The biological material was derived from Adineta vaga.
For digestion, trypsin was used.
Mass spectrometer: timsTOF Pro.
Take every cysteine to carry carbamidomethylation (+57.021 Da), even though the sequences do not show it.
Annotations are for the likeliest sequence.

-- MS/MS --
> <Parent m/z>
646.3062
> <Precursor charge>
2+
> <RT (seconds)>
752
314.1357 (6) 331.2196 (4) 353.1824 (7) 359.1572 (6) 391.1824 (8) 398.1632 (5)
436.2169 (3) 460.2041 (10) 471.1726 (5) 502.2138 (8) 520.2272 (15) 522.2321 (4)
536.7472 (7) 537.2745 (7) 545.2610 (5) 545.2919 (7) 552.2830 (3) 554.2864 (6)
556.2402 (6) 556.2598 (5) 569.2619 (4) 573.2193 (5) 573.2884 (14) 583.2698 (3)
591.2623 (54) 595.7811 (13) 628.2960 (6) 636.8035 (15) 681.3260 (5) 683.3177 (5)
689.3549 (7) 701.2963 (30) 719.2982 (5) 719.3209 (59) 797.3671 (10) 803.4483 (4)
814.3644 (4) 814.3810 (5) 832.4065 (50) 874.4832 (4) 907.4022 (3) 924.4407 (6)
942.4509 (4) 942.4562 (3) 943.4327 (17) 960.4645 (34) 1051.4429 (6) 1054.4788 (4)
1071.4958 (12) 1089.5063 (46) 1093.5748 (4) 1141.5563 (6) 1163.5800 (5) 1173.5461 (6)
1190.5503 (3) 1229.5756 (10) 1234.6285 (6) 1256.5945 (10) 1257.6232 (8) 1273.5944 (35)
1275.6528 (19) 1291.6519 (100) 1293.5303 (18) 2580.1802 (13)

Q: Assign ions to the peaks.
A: 314.1357 b3-H2O | 359.1572 int TEQ | 391.1824 y3 | 460.2041 b4 | 502.2138 y4-H2O | 520.2272 y4 | 536.7472 y9-NH3 2+ | 545.2610 y9 2+ | 545.2919 a5 | 556.2598 b5-NH3 | 573.2884 b5 | 591.2623 y5 | 595.7811 y10 2+ | 719.3209 y6 | 832.4065 y7 | 942.4509 y8-H2O | 943.4327 y8-NH3 | 960.4645 y8 | 1071.4958 y9-H2O | 1089.5063 y9 | 1190.5503 y10

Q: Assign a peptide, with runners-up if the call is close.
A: TTEQLQAEEDK
Estimated confidence: near certain